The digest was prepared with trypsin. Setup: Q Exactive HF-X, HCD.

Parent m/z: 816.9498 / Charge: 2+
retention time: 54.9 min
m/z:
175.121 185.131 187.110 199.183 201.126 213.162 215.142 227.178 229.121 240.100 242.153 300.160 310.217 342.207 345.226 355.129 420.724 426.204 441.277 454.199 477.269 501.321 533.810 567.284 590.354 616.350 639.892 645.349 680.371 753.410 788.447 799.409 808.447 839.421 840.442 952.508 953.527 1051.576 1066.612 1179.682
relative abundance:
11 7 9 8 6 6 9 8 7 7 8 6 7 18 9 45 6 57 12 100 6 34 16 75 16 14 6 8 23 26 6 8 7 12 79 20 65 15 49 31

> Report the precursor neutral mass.
1631.885 Da = 2 × (m/z − 1.00728).

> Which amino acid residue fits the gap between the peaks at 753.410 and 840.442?
The observed gap, 87.032, agrees with the residue mass of serine (S), 87.032.

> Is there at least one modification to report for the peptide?
Yes, as follows: cyclisation to pyroglutamate on the N-terminus.

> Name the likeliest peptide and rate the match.
(pyro)-QQDVLLLSHDGVGLR
Assignment confidence: 99%
Not ruled out: none

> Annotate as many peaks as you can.
175.121 (y1), 199.183 (internal LL-CO), 201.126 (internal LS), 213.162 (internal VL), 227.178 (internal LL), 240.100 (b2), 345.226 (y3), 355.129 (b3), 420.724 (y8++), 426.204 (a4), 441.277 (internal DVLL), 454.199 (b4), 477.269 (y9++), 501.321 (y5), 533.810 (y10++), 567.284 (b5), 590.354 (y11++), 616.350 (y6), 639.892 (y12++), 680.371 (b6), 753.410 (y7), 840.442 (y8), 953.527 (y9), 1066.612 (y10)

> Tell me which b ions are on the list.
b2, b3, b4, b5 and b6.

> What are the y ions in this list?
y1, y3, y5, y6, y7, y8, y9, y10, y11 and y12.

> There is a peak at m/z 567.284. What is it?
The peak at m/z 567.284 belongs to b5, i.e. the first 5 residues (QQDVL), charge 1+.